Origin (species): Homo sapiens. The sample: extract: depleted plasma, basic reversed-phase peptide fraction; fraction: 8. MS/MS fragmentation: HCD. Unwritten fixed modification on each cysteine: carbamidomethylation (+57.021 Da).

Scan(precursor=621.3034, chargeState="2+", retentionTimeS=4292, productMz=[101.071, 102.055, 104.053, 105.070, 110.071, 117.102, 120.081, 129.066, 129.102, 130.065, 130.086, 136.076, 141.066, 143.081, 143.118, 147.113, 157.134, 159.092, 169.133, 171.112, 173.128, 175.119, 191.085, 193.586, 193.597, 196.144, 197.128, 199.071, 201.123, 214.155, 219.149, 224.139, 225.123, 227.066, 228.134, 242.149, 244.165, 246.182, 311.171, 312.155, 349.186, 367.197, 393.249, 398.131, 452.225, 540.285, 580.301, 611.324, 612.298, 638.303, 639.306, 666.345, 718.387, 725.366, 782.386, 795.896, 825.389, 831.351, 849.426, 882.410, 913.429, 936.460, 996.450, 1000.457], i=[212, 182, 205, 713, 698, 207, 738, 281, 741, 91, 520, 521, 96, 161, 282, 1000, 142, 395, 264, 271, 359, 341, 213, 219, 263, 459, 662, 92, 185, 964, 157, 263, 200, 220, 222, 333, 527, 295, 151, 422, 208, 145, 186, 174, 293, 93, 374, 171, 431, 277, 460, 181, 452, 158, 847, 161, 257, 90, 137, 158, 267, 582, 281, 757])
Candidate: QLSMGNAM(ox)FVK
Confidence: 0.99
Mods: oxidation on M8
Monoisotopic mass: 1240.5944 Da
Intensity explained: 48%
Bonds covered: 9 of 10
From protein: Alpha-1-antichymotrypsin (SERPINA3, P01011)
Observed mass: 1240.592 Da
Order not fixed by the main ion series: Q1-L2
Labelled peaks: a1+ (101.07); immonium M (104.05); immonium F (120.08); y1-H2O+ (129.10); y1-NH3+ (130.09); y1+ (147.11); a2+ (214.16); b2-H2O+ (224.14); b2-NH3+ (225.12); b2+ (242.15); y2+ (246.18); b3-H2O+ (311.17); b3-NH3+ (312.16); y3+ (393.25); y4+ (540.29); y5+ (611.32); prec-H2O++ (612.30); y7-CH4SO+ (718.39); y6+ (725.37); y7+ (782.39); b8-H2O+ (831.35); y8-CH4SO+ (849.43); y8+ (913.43); y9-CH4SO+ (936.46); y9+ (1000.46)